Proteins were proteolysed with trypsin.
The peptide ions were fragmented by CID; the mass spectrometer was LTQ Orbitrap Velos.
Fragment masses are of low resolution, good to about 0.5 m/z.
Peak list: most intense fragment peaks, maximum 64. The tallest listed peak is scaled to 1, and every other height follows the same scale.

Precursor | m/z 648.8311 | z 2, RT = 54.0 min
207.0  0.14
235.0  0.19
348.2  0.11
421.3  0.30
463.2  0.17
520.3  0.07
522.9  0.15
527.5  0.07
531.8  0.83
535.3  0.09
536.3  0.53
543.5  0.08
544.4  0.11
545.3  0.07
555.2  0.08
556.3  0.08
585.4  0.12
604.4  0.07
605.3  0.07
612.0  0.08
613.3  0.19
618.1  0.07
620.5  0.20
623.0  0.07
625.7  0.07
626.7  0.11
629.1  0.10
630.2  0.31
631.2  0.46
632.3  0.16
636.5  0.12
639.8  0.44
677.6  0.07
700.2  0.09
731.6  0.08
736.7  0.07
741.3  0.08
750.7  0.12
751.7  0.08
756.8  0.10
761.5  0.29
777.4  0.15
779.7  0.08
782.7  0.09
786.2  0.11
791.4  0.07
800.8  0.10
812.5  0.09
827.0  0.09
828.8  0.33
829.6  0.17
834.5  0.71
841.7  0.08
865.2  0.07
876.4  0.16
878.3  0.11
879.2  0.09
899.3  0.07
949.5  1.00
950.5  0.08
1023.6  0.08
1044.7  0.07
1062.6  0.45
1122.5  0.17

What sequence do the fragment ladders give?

In neutral form, the 2+ precursor at m/z 648.8311 has a mass of 1295.648 Da.

y fragments, read from the C-terminus, starting with one water and one proton (19.018):
y 421.3: +402.3 = an open gap
y 536.3: +115.0 = D
y 777.4: +241.1 = perhaps K/Q + L/I (order unknown)
y 834.5: +57.1 = G
y 949.5: +115.0 = D
y 1062.6: +113.1 = L/I
From the last y ion to the whole peptide (MH+): 234.1 = perhaps A + Y, or F + S, or H + P, or M(+15.99) + S (order unknown)

b series (read from the N-terminus; start 1.007, a proton):
b2 235.0: +234.0 = perhaps A + Y, or F + S, or H + P, or M(+15.99) + S (order unknown)
b3 348.2: +113.2 = L/I
b4 463.2: +115.0 = D
b5 520.3: +57.1 = G
b7 761.5: +241.2 = perhaps K/Q + L/I (order unknown)
b8 876.4: +114.9 = D
b9 1023.6: +147.2 = F
b10 1122.5: +98.9 = V
Spacing between the final b ion and MH+ minus water: 156.1 = R

Result: [gap 234.0]LDG[gap 241.2]DFVR, incomplete where a mass is shown. I and L are not distinguished.

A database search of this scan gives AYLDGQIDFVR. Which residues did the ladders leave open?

AY weighs 234.100, for the gap of 234.0.
QI weighs 241.143, for the gap of 241.2.
Calculated mass 1295.651 Da; observed 1295.648 Da.

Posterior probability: 99%
Fragment ions:
- a2+, 207.0
- b2+, 235.0
- b3+, 348.2
- y3+, 421.3
- b4+, 463.2
- b5+, 520.3
- y9-H2O++, 522.9
- y9++, 531.8
- y4+, 536.3
- y10-H2O++, 604.4
- y10++, 613.3
- b6-H2O+, 630.2
- precursor-H2O++, 639.8
- b7+, 761.5
- y6+, 777.4
- y7+, 834.5
- b8+, 876.4
- y8+, 949.5
- y8+ isotope, 950.5
- b9+, 1023.6
- y9-H2O+, 1044.7
- y9+, 1062.6
- b10+, 1122.5